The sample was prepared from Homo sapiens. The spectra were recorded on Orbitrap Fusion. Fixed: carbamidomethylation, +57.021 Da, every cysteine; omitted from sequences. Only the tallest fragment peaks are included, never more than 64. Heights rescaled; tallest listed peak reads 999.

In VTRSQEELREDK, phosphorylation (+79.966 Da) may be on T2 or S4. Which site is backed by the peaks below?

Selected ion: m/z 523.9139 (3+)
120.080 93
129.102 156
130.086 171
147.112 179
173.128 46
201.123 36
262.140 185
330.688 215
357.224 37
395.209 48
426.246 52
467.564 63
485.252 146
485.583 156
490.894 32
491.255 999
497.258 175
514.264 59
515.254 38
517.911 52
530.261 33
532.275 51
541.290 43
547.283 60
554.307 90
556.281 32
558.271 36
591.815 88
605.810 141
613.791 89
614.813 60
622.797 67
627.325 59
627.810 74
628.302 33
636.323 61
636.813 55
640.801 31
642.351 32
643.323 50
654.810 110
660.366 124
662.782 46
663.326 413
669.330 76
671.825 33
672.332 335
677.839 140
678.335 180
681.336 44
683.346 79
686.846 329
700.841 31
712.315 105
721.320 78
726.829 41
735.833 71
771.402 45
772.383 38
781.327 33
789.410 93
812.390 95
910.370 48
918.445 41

S4 is the modified position, so the peptide reads VTRS[+79.9663]QEELREDK. Placement on S4 fits b2 at 201.123 and b3 at 357.224; placement on T2 does not.

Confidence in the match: near certain
Identified fragments: 129.102 is y1-H2O, 130.086 is y1-NH3, 147.112 is y1, 173.128 is a2, 201.123 is b2, 262.140 is y2, 330.688 is y5++, 357.224 is b3, 395.209 is y6++, 426.246 is b4-H3PO4, 490.894 is y11+++, 491.255 is prec-H3PO4+++, 514.264 is internal LRED, 517.911 is prec-H2O+++, 530.261 is y4-NH3, 541.290 is b9-H3PO4++, 547.283 is y4, 554.307 is b5-H3PO4, 558.271 is y9-H3PO4++, 605.810 is b10-H3PO4++, 636.323 is y10-H3PO4++, 642.351 is y5-H2O, 660.366 is y5, 663.326 is b11-H3PO4++, 683.346 is b6-H3PO4, 686.846 is y11-H3PO4++, 712.315 is b11++, 726.829 is y11-H2O++, 735.833 is y11++, 771.402 is y6-H2O, 772.383 is y6-NH3, 781.327 is b6, 789.410 is y6, 812.390 is b7-H3PO4, 910.370 is b7, 918.445 is y7